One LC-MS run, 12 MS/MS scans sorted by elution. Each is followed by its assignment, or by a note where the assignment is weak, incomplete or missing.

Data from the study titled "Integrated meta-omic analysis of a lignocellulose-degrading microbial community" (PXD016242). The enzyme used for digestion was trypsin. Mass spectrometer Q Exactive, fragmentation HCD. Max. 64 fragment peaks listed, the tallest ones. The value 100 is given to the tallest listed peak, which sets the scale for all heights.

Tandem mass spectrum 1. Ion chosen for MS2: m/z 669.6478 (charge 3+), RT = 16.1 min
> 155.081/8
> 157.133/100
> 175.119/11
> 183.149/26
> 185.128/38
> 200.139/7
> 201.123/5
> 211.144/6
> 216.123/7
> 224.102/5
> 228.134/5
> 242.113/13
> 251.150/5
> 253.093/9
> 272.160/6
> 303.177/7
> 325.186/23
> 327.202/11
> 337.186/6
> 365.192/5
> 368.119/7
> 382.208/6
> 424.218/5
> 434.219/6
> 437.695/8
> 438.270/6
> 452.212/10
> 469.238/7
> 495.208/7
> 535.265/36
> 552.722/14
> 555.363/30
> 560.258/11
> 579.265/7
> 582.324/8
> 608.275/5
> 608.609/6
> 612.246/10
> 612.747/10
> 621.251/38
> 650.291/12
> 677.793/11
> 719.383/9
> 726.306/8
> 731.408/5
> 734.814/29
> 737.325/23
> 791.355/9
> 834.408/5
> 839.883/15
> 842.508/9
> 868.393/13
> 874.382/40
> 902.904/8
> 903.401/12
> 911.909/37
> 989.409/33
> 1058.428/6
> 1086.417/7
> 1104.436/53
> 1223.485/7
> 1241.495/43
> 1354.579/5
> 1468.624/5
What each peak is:
y1	175.119
y3	303.177
y4	434.219
y5	535.265
y6	650.291
y7	737.325
y8	874.382
y8^2	437.695
y9	989.409
y9^2	495.208
y10	1104.436
y10^2	552.722
y11	1241.495
y11^2	621.251
y12	1354.579
y12^2	677.793
y13	1468.624
y13^2	734.814
y14^2	791.355
y15^2	839.883
y16^2	868.393
y16^3	579.265
y17^2	911.909
y17^3	608.275
b2	185.128
b3	272.160
y10-18	1086.417
y11-18	1223.485
y11-18^2	612.246
y13-17^2	726.306
y17-18^2	902.904
y17-17^2	903.401
a2	157.133
int GP	155.081
int PI-28	183.149
int IN-28	200.139
int LS	201.123
int PI	211.144
int SGP-18	224.102
int IN	228.134
int SGP	242.113
int IH	251.150
int HN[Deamidated]	253.093
int PIN	325.186
int NIH	365.192
int HN[Deamidated]D	368.119
int GPIN	382.208
int PINI	438.270
y17^3 M+1	608.609
y11-18^2 M+1	612.747
Sequences that fit: {"ALSGPINIHN[Deamidated]DHSDTMGAR": "99%"}
Bonds covered: 16 of 18
Organism: Acetivibrio thermocellus

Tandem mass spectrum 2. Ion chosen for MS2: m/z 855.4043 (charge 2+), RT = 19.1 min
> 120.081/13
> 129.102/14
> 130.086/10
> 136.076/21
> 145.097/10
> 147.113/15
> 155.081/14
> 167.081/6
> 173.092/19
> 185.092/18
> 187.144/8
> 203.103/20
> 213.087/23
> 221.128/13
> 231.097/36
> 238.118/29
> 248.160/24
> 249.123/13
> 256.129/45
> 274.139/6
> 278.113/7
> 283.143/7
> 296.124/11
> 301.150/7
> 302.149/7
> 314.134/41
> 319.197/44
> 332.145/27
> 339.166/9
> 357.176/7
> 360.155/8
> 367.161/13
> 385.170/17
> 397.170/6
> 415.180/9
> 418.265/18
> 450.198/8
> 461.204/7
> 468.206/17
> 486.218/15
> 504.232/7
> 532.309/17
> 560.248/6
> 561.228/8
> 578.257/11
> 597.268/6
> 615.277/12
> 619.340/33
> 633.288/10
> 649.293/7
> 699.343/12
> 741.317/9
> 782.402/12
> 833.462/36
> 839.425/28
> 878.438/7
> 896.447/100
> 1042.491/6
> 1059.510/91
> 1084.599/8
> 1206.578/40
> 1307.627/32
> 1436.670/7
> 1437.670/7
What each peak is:
y1	147.113
y2	248.160
y3	319.197
y4	418.265
y5	532.309
y6	619.340
y7	782.402
y8	839.425
y9	896.447
y10	1059.510
y11	1206.578
y12	1307.627
y13	1436.670
b2	173.092
b3	274.139
b5	504.232
y1-18	129.102
y1-17	130.086
y9-18	878.438
y10-17	1042.491
b2-18	155.081
b3-18	256.129
b4-18	385.170
b5-18	486.218
b6-18	633.288
a2	145.097
int TT-18	185.092
int TT	203.103
int TE-18	213.087
int TF-28	221.128
int TE	231.097
int TF	249.123
int YGG	278.113
int SNV	301.150
int TTE-18	314.134
int TTE	332.145
imm(F)	120.081
imm(Y)	136.076
y13 M+1	1437.670
Sequences that fit: {"ATTETFYGGYSNVATK": "99%"}
Bonds covered: 14 of 15
Organism: Acetivibrio thermocellus
Termini: one end was not made by the enzyme

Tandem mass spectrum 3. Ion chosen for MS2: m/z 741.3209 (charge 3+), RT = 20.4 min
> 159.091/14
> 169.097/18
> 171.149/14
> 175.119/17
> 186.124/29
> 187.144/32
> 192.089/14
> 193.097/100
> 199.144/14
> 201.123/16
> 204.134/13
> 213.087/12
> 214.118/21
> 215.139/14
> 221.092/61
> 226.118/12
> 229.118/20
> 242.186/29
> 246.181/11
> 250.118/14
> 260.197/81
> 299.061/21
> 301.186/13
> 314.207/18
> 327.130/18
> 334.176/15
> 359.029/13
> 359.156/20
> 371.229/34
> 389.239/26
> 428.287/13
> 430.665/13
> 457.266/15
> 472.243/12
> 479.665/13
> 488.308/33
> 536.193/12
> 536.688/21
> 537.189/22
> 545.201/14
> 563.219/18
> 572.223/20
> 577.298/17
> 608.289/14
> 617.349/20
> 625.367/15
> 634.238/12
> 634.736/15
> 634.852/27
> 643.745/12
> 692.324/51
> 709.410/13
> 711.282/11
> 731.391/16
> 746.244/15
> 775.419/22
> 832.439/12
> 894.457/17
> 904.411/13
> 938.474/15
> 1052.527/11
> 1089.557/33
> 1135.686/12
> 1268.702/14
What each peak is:
y2	260.197
y3	389.239
y4	488.308
y5	617.349
y7	775.419
y8	938.474
y9	1052.527
b2	221.092
b3	334.176
b5	577.298
b6	692.324
y2-18	242.186
y3-18	371.229
a2	193.097
int KDD	359.156
int IKDD	472.243
Sequences that fit: {"GYIKDDPDNVNYGTEVELK plus an iron(III) ion in place of three protons (+52.911 Da), site not determined": "90%"}
Organism: Coprothermobacter proteolyticus

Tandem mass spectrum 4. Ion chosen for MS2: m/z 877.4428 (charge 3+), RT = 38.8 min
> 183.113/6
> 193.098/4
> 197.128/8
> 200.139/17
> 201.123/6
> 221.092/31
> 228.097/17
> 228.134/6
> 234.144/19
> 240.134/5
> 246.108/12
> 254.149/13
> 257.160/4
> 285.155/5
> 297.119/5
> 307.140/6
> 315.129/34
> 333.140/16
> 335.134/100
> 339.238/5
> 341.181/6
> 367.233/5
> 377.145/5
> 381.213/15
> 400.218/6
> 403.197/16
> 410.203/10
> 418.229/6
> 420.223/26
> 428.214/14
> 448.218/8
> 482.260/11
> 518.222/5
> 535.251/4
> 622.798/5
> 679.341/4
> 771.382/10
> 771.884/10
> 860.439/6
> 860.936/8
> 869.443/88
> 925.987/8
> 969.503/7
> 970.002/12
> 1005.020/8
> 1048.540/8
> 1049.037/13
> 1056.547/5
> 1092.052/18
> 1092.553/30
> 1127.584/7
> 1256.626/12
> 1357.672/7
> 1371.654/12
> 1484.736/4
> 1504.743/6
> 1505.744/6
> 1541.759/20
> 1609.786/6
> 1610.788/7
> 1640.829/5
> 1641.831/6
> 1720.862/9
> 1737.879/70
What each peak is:
y2	234.144
y3	381.213
y8	1056.547
y9	1127.584
y10	1256.626
y11	1371.654
y12	1484.736
y13	1541.759
y13^2	771.382
y14	1640.829
y15	1737.879
y15^2	869.443
y16^2	925.987
y17^2	969.503
y18^2	1005.020
y19^2	1048.540
y20^2	1092.052
b2	221.092
b3	335.134
b4	448.218
b5	535.251
y15-17	1720.862
y15-18^2	860.439
y15-17^2	860.936
b5-17	518.222
b14-17	1357.672
a2	193.098
a3	307.140
a4	420.223
int IS-18	183.113
int PV	197.128
int NI-28	200.139
int IS	201.123
int SSA-18	228.097
int NI	228.134
int SSA	246.108
int PVG	254.149
int GNI	285.155
int SSAS	333.140
int IPVG	367.233
int PVGLD	482.260
y13^2 M+1	771.884
y17^2 M+1	970.002
y19^2 M+1	1049.037
y20^2 M+1	1092.553
y14 M+1	1641.831
Sequences that fit: {"YGNISSASIPVGLDEAYRQ[Deamidated]NLFSK": "60%", "YGNISSASIPVGLDEAYRQN[Deamidated]LFSK": "40%"}
Organism: Acetivibrio thermocellus

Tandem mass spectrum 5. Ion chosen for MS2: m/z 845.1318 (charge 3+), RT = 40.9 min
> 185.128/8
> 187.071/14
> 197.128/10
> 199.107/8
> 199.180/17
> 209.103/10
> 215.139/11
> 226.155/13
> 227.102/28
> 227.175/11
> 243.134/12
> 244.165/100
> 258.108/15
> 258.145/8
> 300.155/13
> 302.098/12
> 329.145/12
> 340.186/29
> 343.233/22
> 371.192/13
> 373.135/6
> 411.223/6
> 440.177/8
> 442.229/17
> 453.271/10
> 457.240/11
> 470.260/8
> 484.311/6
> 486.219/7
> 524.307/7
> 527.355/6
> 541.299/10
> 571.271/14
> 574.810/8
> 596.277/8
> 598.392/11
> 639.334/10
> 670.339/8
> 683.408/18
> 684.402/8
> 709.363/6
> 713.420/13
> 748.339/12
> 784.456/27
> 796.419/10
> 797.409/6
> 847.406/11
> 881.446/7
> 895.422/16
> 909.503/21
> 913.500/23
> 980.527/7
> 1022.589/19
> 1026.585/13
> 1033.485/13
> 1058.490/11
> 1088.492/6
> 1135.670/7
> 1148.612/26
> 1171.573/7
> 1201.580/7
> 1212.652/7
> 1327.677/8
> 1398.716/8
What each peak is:
y2	244.165
y3	343.233
y5	527.355
y6	598.392
y7	713.420
y8	784.456
y9	913.500
y10	1026.585
y12	1212.652
y13	1327.677
b2	227.175
y2-18	226.155
a2	199.180
int ADA	258.108
int GEL	300.155
int DGE	302.098
int ADAA	329.145
int DAAL	371.192
Sequences that fit: {"ILKQQAPNLLSDGELQ[Deamidated]ADAALVPK": "90%"}
Bonds covered: 11 of 23
Organism: Tepidanaerobacter acetatoxydans

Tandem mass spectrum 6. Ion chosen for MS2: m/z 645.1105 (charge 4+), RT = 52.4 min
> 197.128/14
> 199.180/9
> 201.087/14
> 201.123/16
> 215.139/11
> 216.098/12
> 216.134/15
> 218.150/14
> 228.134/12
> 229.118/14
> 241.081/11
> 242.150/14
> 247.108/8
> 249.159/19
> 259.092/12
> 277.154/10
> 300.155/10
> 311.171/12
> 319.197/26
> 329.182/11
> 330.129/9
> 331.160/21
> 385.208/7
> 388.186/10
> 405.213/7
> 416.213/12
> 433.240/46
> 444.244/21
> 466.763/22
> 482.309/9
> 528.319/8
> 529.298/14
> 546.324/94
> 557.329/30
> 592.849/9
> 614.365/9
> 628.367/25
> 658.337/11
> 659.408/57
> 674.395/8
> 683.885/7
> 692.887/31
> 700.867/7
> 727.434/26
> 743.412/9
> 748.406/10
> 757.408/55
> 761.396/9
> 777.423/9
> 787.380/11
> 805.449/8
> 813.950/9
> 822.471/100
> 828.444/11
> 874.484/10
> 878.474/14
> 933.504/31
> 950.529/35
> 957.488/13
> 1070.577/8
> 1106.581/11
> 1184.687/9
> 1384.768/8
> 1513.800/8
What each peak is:
y2	218.150
y3	319.197
y4	433.240
y5	546.324
y6	659.408
y7	822.471
y8	950.529
b2	216.134
b3	331.160
b4	444.244
b5	557.329
b7	727.434
b11	1184.687
b11^2	592.849
b12^2	628.367
b13	1384.768
b13^2	692.887
b14	1513.800
b14^2	757.408
b15^2	813.950
y2-17	201.123
y4-17	416.213
y5-18	528.319
y5-17	529.298
y7-17	805.449
y8-17	933.504
y8-18^2	466.763
b13-18^2	683.885
b14-18^2	748.406
int LT-18	197.128
int AE	201.087
int LT	215.139
int NT	216.098
int LN	228.134
int DL	229.118
int EE-18	241.081
int IQ	242.150
int YI-28	249.159
int EE	259.092
int YI	277.154
int LNT-18	311.171
int LNT	329.182
int AEE	330.129
int IQY	405.213
Sequences that fit: {"SKDLLGLKDLTAEEIQYILNTAK isolated at M+1": "99%"}
Bonds covered: 16 of 22
Organism: Acetivibrio thermocellus

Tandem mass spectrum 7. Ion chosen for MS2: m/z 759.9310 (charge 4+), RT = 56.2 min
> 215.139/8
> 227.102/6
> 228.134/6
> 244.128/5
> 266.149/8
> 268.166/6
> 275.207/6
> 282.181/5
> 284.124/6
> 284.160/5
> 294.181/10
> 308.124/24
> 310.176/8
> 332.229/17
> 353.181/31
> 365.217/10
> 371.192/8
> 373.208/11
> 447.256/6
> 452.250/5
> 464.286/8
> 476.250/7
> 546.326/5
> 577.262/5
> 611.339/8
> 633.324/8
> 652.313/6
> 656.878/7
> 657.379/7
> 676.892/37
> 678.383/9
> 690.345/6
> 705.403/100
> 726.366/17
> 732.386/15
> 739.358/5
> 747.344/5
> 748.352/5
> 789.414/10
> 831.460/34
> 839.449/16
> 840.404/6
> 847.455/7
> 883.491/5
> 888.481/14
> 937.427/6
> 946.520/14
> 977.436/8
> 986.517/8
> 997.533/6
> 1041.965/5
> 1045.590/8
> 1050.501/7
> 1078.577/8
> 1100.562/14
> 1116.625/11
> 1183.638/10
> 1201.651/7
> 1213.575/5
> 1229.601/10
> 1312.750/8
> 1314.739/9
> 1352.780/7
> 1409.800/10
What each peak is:
y2	332.229
y3	447.256
y4	546.326
y7	847.455
y8	946.520
y9	1045.590
y10	1116.625
y12	1312.750
y12^2	656.878
y13	1409.800
y13^2	705.403
b2	244.128
b5	633.324
b6	732.386
b7	831.460
b11	1201.651
b12	1314.739
b2-17	227.102
b9-18	997.533
b11-18	1183.638
int VPS-18	266.149
int PVA	268.166
int VPS	284.160
int PPV	294.181
int PPVA	365.217
int PSVS	371.192
int PPVAV	464.286
y12^2 M+1	657.379
Sequences that fit: {"DKFEIVVPSVSILAEPPVAVVDSVVDK[Carbamidomethyl]K": "65%", "DKFEIVVPSVSILAEPPVAVVDSVVDKK[Carbamidomethyl]": "5%"}

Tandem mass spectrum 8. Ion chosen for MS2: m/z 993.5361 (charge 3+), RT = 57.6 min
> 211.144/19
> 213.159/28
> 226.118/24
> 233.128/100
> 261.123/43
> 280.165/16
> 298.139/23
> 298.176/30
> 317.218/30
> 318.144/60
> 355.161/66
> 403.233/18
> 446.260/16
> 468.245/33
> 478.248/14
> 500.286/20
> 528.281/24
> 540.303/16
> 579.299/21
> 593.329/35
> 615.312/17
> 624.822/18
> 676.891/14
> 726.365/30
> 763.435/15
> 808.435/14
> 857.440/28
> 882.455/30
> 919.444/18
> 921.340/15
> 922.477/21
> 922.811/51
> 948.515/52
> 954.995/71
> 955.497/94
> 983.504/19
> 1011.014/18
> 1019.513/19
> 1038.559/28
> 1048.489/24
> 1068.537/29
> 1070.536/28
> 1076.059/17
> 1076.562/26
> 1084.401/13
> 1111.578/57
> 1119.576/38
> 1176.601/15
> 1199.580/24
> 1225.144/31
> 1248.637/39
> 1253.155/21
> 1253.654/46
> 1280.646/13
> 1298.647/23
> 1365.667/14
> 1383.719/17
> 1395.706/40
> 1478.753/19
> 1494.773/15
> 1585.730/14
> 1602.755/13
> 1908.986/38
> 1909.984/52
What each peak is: no assignments
Sequences that fit: no confident match

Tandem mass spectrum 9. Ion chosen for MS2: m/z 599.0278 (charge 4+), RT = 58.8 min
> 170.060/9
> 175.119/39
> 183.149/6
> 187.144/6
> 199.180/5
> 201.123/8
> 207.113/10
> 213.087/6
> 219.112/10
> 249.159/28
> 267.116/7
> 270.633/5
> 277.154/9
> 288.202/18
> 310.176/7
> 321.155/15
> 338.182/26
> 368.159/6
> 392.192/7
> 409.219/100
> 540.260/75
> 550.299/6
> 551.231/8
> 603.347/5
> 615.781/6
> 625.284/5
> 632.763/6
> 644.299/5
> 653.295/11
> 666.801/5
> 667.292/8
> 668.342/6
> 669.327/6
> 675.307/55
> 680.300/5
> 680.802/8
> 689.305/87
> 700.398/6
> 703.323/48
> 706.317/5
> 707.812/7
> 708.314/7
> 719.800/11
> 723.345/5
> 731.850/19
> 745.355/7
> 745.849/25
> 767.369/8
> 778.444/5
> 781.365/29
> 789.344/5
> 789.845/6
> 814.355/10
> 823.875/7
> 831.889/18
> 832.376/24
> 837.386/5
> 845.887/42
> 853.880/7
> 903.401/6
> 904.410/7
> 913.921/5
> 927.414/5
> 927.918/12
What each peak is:
y1	175.119
y2	338.182
y3	409.219
y4	540.260
y4^2	270.633
y5	703.323
y7	903.401
y12^2	719.800
b2	277.154
y2-17	321.155
y3-17	392.192
y6-18	814.355
b6-18	723.345
a2	249.159
int YFG	368.159
Sequences that fit: {"LYFGYPITPASEIAEYMAYR + a calcium ion in place of two protons (+37.947 Da) (site open)": "90%"}
Organism: Coprothermobacter proteolyticus

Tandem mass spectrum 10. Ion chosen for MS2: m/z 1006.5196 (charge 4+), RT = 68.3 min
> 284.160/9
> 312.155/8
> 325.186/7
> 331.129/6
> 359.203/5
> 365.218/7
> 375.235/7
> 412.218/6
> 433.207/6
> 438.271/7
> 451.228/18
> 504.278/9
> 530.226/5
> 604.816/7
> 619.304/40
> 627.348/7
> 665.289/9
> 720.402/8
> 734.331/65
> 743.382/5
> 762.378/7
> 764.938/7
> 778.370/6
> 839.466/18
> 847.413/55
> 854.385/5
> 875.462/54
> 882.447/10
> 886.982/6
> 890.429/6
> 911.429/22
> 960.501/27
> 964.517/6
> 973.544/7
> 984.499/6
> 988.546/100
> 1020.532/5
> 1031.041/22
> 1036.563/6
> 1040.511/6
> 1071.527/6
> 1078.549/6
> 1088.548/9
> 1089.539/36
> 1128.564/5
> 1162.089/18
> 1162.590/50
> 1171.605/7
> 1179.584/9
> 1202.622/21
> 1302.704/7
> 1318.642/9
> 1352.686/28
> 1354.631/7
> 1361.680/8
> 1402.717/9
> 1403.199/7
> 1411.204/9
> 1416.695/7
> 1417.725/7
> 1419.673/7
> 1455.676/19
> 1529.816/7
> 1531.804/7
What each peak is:
y3	375.235
y4	504.278
y5	619.304
y6	734.331
y7	847.413
y8	960.501
y9	1089.539
y10	1202.622
y13	1529.816
y21^2	1179.584
y25^2	1411.204
b4	451.228
b7	762.378
b8	890.429
y9-18	1071.527
int PVS	284.160
int PDV	312.155
int DGFI	433.207
int VQLP	438.271
Sequences that fit: {"IAEHPDVQLPVSVNYDGFITSHALDVLEILDDETVR isolated at M+3": "80%", "IAEHPDVQLPVSVN[Deamidated]YDGFITSHALDVLEILDDETVR isolated at M+2": "10%"}
Organism: Tepidanaerobacter acetatoxydans

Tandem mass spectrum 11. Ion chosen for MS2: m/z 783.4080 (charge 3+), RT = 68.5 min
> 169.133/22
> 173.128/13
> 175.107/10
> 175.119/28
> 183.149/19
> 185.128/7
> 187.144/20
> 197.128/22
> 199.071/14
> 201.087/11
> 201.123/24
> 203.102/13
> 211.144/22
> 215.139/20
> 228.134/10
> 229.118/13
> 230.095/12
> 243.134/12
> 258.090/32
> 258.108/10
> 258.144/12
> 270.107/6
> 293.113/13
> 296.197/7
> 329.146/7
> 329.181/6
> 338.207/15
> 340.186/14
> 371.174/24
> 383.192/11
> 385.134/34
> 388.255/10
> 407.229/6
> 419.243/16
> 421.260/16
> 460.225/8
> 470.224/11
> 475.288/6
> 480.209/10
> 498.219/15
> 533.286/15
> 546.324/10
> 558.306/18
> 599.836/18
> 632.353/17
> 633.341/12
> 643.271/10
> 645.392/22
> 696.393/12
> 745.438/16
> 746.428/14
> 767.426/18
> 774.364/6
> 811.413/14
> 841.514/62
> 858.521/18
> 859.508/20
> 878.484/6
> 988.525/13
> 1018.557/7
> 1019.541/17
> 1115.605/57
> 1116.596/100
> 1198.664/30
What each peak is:
y1	175.119
y3	419.243
y4	533.286
y5	632.353
y6	745.438
y7	858.521
y8	1018.557
y9	1115.605
y9^2	558.306
b2	258.108
b5-17	498.219
b7-17	774.364
int GIS	258.144
int AGAE	329.146
int ELP	340.186
int LPC[Carbamidomethyl]	371.174
Sequences that fit: {"QEGISYIAGAELPC[Carbamidomethyl]LIVNIMR isolated at M+1": "55%", "Q[Deamidated]EGISYIAGAELPC[Carbamidomethyl]LIVNIMR": "30%"}
Organism: Tepidimicrobium xylanilyticum

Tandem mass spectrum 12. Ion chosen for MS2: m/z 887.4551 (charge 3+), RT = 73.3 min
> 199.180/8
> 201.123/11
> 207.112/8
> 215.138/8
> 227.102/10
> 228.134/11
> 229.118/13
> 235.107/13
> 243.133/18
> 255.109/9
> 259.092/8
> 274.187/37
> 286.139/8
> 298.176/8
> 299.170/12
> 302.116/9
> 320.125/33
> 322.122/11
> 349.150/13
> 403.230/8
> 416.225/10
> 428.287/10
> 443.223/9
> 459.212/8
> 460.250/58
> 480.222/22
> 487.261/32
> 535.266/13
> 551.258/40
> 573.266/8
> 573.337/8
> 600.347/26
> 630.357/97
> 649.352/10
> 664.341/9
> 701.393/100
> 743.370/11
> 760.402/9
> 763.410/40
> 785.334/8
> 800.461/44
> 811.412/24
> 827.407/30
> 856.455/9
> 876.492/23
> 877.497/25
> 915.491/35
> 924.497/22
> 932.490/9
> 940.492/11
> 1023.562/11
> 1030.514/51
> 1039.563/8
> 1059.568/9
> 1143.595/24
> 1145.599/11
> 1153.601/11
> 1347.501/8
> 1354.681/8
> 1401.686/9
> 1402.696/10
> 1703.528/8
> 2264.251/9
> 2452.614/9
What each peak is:
y2	274.187
y3	403.230
y4	460.250
y5	573.337
y6	630.357
y7	701.393
y8	800.461
y9	915.491
y10	1030.514
y11	1143.595
y13	1401.686
b2	235.107
b3	349.150
b7	760.402
b11	1145.599
y4-17	443.223
b5-17	573.266
b7-17	743.370
b8-17	856.455
a2	207.112
int SI	201.123
int IE-28	215.138
int NL	228.134
int LD	229.118
int IE	243.133
int EE	259.092
int DVA	286.139
int LQG	299.170
int SIEE	459.212
y13 M+1	1402.696
Sequences that fit: {"FSNLQGILNASIEELDDVAGIGEVR isolated at M+1": "85%", "FSNLQGILN[Deamidated]ASIEELDDVAGIGEVR": "10%"}
Bonds covered: 15 of 24
Organism: Acetivibrio thermocellus